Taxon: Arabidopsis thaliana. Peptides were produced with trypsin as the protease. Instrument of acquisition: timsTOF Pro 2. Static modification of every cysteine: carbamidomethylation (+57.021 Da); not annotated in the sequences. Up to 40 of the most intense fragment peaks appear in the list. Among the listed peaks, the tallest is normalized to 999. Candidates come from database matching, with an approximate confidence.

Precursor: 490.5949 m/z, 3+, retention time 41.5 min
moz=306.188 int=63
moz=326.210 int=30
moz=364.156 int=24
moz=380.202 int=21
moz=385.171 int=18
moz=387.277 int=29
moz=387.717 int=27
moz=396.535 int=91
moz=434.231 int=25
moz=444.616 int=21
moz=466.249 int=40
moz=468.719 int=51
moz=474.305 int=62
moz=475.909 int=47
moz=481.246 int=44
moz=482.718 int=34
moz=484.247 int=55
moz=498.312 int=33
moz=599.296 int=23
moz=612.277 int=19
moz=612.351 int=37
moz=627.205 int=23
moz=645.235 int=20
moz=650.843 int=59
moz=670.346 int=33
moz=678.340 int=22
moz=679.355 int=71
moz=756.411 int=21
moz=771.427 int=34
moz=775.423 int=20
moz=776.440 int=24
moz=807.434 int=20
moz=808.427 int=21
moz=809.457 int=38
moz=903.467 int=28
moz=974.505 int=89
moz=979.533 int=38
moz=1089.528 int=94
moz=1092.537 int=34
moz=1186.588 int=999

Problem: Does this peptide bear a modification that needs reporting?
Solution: No, there is none to report.

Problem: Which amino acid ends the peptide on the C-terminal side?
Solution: R, that is, arginine.

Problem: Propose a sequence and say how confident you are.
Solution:
* LGIPDAEYHSIVR, probability 0.99

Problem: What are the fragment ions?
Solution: 1186.59 -> y10+; 1089.53 -> y9+; 974.51 -> y8+; 306.19 -> y5++; 474.31 -> y4+; 670.35 -> y12-NH3++; 387.28 -> y3+; 903.47 -> y7+; 387.72 -> y6++; 678.34 -> b7-H2O+; 756.41 -> y6-H2O+